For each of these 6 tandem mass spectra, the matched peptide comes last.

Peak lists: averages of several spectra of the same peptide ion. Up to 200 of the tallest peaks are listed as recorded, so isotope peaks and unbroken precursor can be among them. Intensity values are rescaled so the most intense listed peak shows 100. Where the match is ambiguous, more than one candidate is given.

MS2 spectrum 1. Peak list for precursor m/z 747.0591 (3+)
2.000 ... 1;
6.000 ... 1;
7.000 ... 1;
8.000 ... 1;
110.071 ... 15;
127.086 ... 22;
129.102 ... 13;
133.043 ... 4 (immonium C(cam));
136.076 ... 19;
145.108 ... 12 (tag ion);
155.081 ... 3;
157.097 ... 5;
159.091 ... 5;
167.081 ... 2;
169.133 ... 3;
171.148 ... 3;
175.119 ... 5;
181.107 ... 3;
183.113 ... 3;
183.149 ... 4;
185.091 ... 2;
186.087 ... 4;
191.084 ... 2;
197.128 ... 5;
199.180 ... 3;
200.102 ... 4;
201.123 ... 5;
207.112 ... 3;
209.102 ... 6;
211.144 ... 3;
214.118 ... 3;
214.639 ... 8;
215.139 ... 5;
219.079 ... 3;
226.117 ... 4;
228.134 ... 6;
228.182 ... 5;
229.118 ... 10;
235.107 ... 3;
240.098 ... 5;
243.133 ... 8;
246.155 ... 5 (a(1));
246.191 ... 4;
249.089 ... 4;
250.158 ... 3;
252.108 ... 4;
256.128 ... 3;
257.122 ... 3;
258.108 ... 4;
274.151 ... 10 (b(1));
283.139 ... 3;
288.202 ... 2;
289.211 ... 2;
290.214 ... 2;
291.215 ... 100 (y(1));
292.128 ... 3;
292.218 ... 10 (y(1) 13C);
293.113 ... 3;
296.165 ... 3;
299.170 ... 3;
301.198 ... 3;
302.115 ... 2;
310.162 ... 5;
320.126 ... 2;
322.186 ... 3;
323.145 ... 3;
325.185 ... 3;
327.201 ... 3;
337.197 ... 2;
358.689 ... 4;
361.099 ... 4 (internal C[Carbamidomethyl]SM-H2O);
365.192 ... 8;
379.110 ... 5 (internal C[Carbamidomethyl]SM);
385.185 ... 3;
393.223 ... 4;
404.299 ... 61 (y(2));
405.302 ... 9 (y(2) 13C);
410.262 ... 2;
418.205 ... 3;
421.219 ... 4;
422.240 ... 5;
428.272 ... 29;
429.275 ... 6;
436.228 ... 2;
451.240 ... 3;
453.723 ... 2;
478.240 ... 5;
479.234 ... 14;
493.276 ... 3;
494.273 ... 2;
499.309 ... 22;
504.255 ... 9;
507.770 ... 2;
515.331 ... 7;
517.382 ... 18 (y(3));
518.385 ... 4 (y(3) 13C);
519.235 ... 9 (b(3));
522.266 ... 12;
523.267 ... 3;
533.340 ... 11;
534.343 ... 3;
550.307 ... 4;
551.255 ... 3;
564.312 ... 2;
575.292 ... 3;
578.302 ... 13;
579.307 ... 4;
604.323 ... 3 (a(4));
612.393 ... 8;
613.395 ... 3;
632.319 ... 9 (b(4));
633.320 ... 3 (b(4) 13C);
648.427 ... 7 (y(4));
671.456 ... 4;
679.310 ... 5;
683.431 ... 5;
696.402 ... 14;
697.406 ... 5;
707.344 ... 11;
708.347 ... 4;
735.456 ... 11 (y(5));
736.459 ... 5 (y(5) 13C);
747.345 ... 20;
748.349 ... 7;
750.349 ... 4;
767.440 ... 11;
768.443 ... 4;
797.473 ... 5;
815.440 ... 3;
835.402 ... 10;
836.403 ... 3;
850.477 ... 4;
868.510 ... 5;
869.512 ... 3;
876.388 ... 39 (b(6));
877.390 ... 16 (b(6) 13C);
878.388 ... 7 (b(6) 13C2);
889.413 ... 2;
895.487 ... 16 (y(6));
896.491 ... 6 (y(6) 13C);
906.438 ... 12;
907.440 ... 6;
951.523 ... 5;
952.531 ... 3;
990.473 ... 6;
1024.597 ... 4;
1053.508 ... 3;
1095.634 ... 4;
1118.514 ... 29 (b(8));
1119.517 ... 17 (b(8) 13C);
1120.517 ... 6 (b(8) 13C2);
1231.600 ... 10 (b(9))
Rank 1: [iTRAQ4plex]-EMNLDELELLC[Carbamidomethyl]SMILK[iTRAQ4plex]
Estimated confidence: 0.99
Molecular formula: C91[13C]6H167N21[15N]2O30S3 | Matched intensity: 40% | Backbone bonds with an ion: 12 of 15

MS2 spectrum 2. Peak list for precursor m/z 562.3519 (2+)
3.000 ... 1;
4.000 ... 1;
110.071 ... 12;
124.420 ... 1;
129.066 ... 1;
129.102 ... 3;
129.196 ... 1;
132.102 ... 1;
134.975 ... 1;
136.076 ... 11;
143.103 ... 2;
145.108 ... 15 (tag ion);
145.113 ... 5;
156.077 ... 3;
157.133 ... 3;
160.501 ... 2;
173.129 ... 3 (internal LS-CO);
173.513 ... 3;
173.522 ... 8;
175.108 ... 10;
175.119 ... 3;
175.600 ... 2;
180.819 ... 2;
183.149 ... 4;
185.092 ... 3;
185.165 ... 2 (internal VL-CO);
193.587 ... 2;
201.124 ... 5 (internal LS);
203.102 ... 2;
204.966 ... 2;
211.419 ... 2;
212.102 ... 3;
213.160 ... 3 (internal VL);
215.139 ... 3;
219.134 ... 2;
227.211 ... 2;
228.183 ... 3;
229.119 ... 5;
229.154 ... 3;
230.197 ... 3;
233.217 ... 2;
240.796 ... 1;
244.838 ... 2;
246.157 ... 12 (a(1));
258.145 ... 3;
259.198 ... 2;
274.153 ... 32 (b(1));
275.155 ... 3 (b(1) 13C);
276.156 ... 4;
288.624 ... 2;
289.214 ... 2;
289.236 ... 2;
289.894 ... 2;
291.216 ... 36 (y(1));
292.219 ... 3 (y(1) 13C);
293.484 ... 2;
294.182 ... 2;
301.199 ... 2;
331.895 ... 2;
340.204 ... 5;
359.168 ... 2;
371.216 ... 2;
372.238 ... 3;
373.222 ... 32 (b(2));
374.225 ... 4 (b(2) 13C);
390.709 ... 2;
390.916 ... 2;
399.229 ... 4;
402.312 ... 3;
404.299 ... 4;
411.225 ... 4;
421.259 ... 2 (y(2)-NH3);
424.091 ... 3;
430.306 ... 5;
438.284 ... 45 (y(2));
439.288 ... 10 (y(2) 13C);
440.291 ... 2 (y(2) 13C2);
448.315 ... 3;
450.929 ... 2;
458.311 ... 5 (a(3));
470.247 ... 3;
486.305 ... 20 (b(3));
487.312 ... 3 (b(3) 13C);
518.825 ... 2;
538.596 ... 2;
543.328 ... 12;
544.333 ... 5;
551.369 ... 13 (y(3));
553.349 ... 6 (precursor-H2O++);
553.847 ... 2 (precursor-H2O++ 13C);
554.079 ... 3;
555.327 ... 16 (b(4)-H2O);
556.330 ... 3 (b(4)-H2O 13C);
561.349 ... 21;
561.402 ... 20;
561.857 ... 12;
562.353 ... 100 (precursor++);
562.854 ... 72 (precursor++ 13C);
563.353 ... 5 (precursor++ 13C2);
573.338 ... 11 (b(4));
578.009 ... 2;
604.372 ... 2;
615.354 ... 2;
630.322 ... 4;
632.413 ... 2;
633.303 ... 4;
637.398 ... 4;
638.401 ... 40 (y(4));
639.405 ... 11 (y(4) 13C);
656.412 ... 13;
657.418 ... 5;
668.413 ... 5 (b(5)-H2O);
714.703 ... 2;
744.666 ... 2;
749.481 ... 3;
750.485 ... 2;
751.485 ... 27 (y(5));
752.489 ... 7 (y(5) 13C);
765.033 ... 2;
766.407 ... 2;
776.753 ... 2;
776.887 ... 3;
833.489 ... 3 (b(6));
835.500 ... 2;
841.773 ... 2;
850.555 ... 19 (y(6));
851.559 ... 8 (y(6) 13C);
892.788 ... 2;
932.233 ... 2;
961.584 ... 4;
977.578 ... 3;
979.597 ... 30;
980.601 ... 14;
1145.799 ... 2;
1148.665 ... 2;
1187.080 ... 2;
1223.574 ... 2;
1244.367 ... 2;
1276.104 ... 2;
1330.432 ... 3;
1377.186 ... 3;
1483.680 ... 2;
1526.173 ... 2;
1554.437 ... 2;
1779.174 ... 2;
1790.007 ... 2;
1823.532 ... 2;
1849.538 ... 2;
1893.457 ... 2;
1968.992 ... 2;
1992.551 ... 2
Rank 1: [iTRAQ4plex]-EVLSIFK[iTRAQ4plex]
Estimated confidence: 0.99
Molecular formula: C48[13C]6H90N10[15N]2O13 | Matched intensity: 58% | Backbone bonds with an ion: 6 of 6

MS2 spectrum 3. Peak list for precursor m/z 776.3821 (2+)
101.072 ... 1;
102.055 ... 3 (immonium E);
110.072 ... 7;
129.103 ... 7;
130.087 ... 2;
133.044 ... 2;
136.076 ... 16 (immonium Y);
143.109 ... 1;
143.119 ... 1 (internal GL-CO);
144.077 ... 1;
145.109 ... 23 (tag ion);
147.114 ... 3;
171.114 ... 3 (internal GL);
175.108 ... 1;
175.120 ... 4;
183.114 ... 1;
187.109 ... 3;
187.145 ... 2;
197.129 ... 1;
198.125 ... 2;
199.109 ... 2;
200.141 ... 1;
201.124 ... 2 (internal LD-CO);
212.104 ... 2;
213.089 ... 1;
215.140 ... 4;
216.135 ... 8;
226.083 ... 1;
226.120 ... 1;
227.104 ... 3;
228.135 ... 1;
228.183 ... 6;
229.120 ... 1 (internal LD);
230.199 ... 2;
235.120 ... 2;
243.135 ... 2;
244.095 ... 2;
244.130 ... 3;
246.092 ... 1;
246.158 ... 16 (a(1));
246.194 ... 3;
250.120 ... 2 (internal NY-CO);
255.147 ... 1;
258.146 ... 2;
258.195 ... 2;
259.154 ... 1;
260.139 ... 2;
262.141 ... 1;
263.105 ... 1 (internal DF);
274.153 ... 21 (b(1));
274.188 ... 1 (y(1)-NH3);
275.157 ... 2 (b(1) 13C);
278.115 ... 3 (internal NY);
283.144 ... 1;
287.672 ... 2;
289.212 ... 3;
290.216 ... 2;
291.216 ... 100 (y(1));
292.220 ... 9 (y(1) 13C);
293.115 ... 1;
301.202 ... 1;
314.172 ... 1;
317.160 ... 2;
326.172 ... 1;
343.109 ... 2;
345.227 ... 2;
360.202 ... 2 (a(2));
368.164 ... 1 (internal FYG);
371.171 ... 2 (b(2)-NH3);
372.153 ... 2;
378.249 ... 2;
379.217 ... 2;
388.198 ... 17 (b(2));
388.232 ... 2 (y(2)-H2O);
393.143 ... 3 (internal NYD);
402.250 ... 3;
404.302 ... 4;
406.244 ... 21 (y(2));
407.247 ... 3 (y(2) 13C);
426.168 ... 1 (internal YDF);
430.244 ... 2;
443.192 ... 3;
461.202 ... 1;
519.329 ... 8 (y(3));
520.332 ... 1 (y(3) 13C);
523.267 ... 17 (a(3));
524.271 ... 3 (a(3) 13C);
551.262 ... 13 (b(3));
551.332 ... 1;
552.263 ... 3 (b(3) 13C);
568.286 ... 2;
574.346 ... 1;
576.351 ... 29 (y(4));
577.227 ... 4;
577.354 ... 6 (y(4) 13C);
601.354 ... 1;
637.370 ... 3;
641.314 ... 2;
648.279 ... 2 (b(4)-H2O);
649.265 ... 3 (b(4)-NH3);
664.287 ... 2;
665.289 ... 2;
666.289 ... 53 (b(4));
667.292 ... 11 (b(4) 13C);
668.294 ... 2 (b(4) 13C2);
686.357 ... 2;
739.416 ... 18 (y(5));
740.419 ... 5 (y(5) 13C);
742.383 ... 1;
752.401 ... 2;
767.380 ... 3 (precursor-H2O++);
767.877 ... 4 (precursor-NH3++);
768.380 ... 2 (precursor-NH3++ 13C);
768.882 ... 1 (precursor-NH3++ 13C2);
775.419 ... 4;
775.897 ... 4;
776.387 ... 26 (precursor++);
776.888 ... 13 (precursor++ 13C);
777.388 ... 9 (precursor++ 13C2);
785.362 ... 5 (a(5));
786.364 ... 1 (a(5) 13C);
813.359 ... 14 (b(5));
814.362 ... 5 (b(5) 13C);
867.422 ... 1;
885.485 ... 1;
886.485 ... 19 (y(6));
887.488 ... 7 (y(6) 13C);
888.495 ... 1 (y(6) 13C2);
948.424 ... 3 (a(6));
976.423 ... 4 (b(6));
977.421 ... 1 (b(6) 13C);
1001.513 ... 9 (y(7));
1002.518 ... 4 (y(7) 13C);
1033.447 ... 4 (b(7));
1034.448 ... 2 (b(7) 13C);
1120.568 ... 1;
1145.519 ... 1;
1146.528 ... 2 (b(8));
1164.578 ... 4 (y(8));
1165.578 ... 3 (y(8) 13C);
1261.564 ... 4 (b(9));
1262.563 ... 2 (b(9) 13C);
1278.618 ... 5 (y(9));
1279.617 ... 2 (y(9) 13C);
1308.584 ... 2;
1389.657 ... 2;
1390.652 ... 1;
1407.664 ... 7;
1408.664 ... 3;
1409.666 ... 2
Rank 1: [iTRAQ4plex]-ENYDFYGLDK[iTRAQ4plex]
Estimated confidence: 0.99
Molecular formula: C66[13C]6H102N14[15N]2O22 | Matched intensity: 76% | Backbone bonds with an ion: 9 of 9

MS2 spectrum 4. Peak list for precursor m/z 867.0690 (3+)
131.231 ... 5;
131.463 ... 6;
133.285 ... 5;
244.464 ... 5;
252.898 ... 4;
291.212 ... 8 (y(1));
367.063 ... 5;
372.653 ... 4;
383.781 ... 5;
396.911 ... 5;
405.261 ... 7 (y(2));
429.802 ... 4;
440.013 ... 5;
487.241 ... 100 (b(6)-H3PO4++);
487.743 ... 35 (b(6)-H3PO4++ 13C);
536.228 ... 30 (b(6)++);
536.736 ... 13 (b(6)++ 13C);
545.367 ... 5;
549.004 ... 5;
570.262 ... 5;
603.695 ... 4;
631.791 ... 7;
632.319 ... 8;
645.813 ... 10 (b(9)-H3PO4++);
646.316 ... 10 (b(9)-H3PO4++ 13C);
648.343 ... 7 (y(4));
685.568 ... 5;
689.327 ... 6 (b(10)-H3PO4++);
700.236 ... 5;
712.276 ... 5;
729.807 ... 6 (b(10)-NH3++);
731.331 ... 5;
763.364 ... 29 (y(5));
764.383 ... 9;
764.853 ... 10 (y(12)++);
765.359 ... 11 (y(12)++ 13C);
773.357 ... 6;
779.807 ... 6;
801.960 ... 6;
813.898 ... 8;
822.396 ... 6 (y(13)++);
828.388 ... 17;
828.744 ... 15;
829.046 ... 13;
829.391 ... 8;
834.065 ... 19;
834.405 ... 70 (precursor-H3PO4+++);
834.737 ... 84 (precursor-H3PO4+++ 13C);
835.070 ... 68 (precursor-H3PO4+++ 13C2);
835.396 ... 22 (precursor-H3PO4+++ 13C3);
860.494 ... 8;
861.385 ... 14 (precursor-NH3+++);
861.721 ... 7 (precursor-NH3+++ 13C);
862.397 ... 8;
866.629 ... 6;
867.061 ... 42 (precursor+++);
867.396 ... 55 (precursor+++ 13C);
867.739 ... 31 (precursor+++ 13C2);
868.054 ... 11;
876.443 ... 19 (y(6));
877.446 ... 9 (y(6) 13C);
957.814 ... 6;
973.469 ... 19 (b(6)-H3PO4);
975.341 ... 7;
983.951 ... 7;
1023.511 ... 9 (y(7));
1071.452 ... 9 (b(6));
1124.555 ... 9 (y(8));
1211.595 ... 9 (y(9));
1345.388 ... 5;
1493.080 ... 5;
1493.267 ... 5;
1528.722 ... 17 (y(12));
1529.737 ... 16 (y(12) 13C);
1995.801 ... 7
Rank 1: [iTRAQ4plex]-EENK[iTRAQ4plex]S[Phospho]DPGYSTFIDENNK[iTRAQ4plex]
Estimated confidence: 0.99
Molecular formula: C100[13C]9H168N26[15N]3O42P | Matched intensity: 74% | Backbone bonds with an ion: 10 of 17

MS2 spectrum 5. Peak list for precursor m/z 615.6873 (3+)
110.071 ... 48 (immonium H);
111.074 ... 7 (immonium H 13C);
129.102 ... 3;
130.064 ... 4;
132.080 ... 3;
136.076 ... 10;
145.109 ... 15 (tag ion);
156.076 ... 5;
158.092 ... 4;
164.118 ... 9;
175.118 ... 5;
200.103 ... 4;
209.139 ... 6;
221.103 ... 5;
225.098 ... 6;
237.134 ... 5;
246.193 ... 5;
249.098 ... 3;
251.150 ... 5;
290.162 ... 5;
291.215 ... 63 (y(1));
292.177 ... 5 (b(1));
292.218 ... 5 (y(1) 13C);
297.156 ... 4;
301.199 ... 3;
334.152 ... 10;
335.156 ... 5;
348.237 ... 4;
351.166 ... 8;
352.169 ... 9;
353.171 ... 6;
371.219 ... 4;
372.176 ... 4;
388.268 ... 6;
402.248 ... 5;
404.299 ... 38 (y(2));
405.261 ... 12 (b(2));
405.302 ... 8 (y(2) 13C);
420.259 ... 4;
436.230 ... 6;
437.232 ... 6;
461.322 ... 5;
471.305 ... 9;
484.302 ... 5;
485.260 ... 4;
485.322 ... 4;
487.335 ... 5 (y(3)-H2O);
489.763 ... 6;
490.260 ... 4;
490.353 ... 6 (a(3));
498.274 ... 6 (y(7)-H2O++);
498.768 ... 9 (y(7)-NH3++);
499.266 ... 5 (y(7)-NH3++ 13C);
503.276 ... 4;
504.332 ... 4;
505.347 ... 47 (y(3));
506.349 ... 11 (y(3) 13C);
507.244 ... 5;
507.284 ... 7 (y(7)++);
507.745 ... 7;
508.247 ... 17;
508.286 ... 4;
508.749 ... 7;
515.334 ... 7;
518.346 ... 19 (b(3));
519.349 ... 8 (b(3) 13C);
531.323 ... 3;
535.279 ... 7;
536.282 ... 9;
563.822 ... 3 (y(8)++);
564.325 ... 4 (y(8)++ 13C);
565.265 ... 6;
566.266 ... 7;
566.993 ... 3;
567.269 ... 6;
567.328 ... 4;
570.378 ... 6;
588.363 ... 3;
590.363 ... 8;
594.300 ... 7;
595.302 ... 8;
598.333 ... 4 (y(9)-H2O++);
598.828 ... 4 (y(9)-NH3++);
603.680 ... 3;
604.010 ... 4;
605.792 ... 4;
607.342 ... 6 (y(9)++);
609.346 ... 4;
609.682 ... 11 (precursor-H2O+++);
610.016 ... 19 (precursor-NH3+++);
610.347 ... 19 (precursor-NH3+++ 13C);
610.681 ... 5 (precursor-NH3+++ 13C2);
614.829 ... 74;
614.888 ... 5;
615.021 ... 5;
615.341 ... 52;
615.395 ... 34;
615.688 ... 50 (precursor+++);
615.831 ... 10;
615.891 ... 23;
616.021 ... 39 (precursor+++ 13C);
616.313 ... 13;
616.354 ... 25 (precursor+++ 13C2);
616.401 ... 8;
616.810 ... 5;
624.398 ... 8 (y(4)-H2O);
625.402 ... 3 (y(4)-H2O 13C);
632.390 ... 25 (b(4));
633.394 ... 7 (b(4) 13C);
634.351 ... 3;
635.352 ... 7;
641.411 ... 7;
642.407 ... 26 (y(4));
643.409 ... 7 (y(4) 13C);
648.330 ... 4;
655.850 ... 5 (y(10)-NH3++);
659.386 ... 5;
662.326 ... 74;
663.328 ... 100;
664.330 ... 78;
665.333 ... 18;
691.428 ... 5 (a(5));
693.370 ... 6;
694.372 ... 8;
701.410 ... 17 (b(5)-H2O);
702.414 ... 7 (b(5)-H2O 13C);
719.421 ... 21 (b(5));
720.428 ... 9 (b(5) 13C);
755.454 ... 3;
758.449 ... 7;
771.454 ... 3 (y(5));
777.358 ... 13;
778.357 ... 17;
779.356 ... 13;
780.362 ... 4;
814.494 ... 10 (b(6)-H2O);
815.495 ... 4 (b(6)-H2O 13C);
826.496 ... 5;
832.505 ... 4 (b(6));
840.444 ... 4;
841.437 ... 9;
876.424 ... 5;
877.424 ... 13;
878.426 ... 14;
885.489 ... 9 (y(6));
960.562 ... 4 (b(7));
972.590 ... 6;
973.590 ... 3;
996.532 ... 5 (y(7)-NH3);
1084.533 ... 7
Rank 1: [iTRAQ4plex]-FLLNSIQNEHTIK[iTRAQ4plex]
Estimated confidence: 0.99
Molecular formula: C78[13C]6H137N21[15N]2O23 | Matched intensity: 40% | Backbone bonds with an ion: 12 of 12

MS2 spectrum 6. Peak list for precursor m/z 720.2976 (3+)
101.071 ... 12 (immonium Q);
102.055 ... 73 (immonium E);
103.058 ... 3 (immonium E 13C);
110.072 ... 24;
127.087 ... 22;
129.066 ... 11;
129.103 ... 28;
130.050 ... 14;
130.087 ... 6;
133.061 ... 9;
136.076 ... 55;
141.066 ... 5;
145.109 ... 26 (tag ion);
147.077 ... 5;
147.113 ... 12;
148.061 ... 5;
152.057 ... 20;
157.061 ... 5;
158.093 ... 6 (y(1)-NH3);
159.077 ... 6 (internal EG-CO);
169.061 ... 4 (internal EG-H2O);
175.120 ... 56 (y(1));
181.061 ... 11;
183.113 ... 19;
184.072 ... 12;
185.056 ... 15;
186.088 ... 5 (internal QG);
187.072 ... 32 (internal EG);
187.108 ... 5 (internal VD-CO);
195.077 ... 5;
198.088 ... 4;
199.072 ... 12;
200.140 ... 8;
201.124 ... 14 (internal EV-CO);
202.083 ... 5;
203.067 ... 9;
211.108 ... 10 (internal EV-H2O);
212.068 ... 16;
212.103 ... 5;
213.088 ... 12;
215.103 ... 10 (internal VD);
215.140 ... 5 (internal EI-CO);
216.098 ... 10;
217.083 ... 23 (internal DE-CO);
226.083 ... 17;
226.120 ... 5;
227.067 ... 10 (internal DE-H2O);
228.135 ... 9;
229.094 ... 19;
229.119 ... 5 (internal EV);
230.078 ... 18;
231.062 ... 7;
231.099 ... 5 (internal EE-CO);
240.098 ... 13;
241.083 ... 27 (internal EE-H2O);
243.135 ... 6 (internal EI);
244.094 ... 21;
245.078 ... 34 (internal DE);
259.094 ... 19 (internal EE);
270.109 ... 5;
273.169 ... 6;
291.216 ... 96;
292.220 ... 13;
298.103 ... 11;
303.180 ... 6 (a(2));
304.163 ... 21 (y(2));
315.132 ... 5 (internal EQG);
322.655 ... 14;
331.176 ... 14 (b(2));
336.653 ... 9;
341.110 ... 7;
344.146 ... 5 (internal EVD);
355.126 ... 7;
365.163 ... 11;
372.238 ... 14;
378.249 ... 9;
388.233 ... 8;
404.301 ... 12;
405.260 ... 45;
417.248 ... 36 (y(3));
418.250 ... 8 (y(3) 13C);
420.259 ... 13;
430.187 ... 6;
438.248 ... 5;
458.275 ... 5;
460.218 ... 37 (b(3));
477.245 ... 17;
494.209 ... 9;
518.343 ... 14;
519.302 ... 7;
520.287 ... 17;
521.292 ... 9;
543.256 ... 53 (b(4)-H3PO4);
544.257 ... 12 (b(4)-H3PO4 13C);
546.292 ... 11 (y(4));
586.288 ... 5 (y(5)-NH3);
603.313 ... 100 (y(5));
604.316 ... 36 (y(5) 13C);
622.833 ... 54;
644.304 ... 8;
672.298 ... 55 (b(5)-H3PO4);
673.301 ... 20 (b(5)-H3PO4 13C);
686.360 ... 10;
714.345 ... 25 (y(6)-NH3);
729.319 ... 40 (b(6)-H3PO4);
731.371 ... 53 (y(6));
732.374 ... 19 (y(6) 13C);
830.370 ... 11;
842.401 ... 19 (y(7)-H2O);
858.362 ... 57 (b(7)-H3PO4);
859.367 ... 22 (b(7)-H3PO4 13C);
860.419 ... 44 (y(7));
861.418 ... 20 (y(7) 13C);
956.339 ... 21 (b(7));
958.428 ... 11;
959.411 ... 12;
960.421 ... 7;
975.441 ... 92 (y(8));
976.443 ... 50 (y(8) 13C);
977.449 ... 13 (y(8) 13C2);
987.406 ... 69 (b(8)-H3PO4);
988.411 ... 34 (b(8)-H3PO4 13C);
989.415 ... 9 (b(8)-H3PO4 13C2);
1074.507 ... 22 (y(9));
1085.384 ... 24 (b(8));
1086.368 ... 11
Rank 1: [iTRAQ4plex]-GEET[Phospho]EGEEVDEQGEIER
Estimated confidence: 0.99
Molecular formula: C80[13C]3H132N22[15N]O42P | Matched intensity: 60% | Backbone bonds with an ion: 12 of 16

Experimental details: Origin (species): Plasmodium falciparum. Fragmentation used: HCD.